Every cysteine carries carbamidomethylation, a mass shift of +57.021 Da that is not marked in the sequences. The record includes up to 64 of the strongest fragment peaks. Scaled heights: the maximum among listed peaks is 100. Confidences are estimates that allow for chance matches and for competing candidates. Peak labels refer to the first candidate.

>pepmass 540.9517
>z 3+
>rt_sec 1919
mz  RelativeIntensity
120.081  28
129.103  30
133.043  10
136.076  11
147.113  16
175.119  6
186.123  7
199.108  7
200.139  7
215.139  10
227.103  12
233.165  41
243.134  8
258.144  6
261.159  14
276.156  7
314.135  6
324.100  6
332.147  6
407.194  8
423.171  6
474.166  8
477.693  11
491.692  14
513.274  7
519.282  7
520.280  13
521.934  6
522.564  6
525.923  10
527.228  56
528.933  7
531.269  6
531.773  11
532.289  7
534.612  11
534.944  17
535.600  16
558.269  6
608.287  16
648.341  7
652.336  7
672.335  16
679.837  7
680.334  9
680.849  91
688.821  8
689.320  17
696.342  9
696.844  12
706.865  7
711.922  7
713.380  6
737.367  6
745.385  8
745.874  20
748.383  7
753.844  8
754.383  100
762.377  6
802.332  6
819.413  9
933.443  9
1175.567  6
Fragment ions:
mz,ion
147.113,y1
276.156,y2
407.194,y3
520.280,y4
648.341,y5
762.377,y6
819.413,y7
933.443,y8
1175.567,y10
652.336,y11(2+)
680.849,y12(2+)
754.383,y13(2+)
261.159,b2
129.103,y1-H2O
258.144,y2-H2O
672.335,y12-NH3(2+)
745.385,y13-H2O(2+)
745.874,y13-NH3(2+)
233.165,a2
534.944,prec-H2O(3+)
186.123,internal-GK
215.139,internal-EL-CO
243.134,internal-EL
120.081,imm(F)
First choice: IFGKELNGNQLMEK
ID confidence: 99%
Also possible: n/a
Mods: none
Formula: C71H117N19O22S
Mass error: -0.5 ppm
Bond coverage: 12 of 13
Observed mass: 1619.833 Da
Residues the ladder does not order: E5-L6

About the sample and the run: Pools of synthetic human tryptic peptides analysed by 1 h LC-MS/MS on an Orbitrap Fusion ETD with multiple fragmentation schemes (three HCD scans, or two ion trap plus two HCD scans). Conditions of this sample: run type: standard. These are HCD spectra. Source: synthetic peptides.